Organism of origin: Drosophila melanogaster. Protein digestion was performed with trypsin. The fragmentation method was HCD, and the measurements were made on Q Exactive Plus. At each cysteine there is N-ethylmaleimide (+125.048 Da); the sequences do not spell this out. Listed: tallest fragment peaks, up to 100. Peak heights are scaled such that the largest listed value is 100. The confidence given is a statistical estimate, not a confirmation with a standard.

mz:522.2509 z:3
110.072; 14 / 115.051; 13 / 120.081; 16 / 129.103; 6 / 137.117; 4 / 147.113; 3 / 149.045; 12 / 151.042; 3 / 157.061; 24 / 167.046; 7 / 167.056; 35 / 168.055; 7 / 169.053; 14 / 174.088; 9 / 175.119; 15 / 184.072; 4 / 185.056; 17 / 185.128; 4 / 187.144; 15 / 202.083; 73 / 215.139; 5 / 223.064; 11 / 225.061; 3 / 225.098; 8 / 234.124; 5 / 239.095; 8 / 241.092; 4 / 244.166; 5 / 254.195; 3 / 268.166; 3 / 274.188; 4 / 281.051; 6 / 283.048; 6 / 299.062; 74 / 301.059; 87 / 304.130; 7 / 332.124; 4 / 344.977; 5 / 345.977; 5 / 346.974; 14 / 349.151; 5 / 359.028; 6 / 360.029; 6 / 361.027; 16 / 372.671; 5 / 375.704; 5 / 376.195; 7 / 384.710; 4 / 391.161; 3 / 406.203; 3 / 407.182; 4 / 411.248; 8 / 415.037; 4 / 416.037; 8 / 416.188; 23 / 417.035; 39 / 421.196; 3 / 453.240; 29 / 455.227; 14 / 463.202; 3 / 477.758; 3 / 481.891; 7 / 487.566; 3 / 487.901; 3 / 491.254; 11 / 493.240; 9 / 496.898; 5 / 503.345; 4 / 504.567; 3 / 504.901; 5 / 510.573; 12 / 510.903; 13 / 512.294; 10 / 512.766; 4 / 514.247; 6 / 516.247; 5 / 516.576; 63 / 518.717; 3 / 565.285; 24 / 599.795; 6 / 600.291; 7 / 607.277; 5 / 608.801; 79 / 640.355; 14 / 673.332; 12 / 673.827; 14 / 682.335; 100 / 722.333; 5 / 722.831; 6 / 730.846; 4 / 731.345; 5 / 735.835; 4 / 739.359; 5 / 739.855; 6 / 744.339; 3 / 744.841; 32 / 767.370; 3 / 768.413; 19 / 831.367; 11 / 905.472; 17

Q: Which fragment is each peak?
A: y1 175.12; y2 274.19; y3 411.25; y4 512.29; y5 640.36; y6 768.41; y6++ 384.71; y7 905.47; y7++ 453.24; y9++ 565.29; y10++ 608.80; y10+++ 406.20; y11++ 682.34; y11+++ 455.23; y12++ 739.36; y12+++ 493.24; b2 202.08; b3 349.15; b8++ 463.20; y6-H2O++ 375.70; y6-NH3++ 376.20; y8-H2O++ 512.77; y10-H2O++ 599.80; y10-NH3++ 600.29; y11-H2O++ 673.33; y11-NH3++ 673.83; y12-NH3++ 730.85; b2-H2O 184.07; b2-NH3 185.06; b3-NH3 332.12; b9-NH3++ 518.72; a2 174.09; precursor-H2O+++ 516.25; precursor-NH3+++ 516.58; SH internal 225.10; imm H 110.07; imm F 120.08; y12-NH3++ M+1 731.35; y12++ M+1 739.86

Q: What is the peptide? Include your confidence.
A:
1. SNFSSHHQQTHVR (almost certain, 99%)